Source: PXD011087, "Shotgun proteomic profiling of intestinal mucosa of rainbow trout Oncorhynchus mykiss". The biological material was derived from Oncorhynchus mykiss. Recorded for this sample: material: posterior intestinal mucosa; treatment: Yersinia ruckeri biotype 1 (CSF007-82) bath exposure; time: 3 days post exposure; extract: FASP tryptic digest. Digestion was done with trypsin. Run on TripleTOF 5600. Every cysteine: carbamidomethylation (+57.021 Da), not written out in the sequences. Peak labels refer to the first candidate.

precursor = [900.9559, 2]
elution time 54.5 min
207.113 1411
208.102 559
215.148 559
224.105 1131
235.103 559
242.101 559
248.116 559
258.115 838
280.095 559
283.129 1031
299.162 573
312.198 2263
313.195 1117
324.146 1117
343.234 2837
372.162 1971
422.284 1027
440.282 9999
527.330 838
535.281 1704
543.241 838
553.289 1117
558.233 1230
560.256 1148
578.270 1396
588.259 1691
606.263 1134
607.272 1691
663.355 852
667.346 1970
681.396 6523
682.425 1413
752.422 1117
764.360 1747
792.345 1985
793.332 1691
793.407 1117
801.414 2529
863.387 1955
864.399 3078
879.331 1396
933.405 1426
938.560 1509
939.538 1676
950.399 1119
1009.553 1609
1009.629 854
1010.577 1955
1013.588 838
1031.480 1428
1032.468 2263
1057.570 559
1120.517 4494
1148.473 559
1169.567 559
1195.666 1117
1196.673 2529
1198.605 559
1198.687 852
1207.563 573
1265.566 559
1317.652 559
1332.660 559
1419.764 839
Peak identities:
  343.234 y3 +PVK
  440.282 y4 +P
  681.396 y7 +PGS
  752.422 y8 +A
  1009.553 y11 +ASV
  1195.666 y12 +W
  1419.764 y14 +SH
  606.263 b5
  792.345 b6 +W
  863.387 b7 +A
  950.399 b8 +S
  1120.517 b10 +VA
  588.259 b5-H2O
  1031.480 b9-H2O
  207.113 a2
  578.270 a5
  324.146 HW internal
Hits: {"AYFSHWASVAPGSPPVK": "99%"}
Modifications: none | Molecular formula: C86H121N21O22 | Calculated mass: 1799.8995 Da | Precursor mass error: -1.3 ppm | Intensity explained: 43% | Backbone bonds with an ion: 9 of 16 | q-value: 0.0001 | Precursor neutral mass: 1799.897 Da